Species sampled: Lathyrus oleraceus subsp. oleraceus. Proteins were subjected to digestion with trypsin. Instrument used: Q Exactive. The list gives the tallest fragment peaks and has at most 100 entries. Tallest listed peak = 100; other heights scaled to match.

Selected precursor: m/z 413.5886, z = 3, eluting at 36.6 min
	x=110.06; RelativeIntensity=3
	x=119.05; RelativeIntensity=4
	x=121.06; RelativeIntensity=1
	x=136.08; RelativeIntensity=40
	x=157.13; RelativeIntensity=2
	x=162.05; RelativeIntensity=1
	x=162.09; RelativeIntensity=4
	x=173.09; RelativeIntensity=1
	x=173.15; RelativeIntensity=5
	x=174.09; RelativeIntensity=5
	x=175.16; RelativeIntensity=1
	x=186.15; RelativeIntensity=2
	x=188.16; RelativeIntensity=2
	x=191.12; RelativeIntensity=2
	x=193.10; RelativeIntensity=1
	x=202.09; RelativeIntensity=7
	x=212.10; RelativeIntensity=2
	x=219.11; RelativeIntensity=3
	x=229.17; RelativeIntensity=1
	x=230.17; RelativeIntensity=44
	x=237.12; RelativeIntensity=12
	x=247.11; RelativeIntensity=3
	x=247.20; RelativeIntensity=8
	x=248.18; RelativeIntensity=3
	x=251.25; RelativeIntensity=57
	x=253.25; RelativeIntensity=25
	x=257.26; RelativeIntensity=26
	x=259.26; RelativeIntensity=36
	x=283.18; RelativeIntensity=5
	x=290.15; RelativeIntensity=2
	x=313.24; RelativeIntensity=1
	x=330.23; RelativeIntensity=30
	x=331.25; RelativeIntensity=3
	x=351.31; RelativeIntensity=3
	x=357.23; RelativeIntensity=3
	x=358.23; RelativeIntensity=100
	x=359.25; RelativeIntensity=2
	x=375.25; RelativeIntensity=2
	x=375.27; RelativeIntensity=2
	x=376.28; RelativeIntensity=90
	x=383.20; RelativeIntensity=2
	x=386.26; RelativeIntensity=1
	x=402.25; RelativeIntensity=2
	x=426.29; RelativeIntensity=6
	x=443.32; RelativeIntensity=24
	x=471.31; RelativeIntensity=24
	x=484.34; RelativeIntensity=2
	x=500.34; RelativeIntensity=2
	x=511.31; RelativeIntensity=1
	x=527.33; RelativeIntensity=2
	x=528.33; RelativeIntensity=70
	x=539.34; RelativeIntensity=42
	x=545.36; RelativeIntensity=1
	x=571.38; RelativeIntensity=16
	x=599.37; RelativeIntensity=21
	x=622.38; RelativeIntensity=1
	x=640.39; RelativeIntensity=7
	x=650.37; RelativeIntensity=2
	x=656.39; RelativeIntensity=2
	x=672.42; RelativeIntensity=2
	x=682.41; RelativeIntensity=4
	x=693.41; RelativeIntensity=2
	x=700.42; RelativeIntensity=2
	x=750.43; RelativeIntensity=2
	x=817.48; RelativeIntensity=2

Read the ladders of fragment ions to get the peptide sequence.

Precursor (3+) at m/z 413.5886: neutral mass 1237.744 Da.

In the y series, reading runs from the C-terminus and begins at water plus a proton (19.018):
y1 376.28: +357.26 = K(+229.16)
y2 539.34: +163.06 = Y
y3 640.39: +101.05 = T
Gap from the last y ion to MH+: 598.36 = residues left unassigned

b series | from N-terminus | start H+ (1.007):
b1 358.23: +357.22 = Q with the terminal +229.16
b2 471.31: +113.08 = L/I
b3 528.33: +57.02 = G
b4 599.37: +71.04 = A
b5 700.42: +101.05 = T
Last b ion to whole peptide (MH+, less water): 520.32 = maybe K(+229.16) + Y; order not shown

Answer: the peptide is (tmt)-QIGATYK(tmt), with calculated mass 1237.744 Da. Caveat: nothing in these steps tells L from I.

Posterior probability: 0.99
Identified fragments:
376.28 → y1
539.34 → y2
640.39 → y3
358.23 → b1
471.31 → b2
528.33 → b3
599.37 → b4
700.42 → b5
359.25 → y1-17
622.38 → y3-18
693.41 → y4-18
750.43 → y5-18
511.31 → b3-17
682.41 → b5-18
330.23 → a1
443.32 → a2
500.34 → a3
571.38 → a4
672.42 → a5
173.09 → internal-AT
136.08 → imm Y
230.17 → whole tag